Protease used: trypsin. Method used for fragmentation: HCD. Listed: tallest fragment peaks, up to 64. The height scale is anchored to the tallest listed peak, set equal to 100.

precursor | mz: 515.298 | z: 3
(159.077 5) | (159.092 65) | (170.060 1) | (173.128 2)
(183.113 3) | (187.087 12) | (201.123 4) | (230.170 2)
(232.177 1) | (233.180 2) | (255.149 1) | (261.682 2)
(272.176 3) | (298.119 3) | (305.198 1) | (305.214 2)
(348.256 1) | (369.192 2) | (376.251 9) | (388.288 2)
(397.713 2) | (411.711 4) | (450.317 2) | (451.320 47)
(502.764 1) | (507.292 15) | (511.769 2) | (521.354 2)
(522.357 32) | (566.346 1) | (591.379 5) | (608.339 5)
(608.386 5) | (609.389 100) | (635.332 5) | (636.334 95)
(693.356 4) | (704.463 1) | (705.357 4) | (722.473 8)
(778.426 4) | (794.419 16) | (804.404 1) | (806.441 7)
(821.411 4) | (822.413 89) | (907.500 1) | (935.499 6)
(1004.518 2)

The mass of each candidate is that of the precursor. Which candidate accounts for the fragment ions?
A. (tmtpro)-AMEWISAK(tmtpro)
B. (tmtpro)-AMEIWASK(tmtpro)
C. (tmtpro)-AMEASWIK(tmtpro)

It is A, (tmtpro)-AMEWISAK(tmtpro).

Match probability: 99%
Ions assigned: internal-SA = 159.077; imm(W) = 159.092; internal-IS-CO = 173.128; internal-IS-H2O = 183.113; internal-IS = 201.123; y2^2 = 261.682; y3^2 = 305.198; whole tag = 305.214; a1 = 348.256; b1 = 376.251; y1 = 451.320; b2 = 507.292; y2 = 522.357; y3-H2O = 591.379; a3 = 608.339; y3 = 609.389; b3 = 636.334; y4-H2O = 704.463; y4 = 722.473; a4 = 794.419; b4-H2O = 804.404; b4 = 822.413; a5 = 907.500; b5 = 935.499; b6-H2O = 1004.518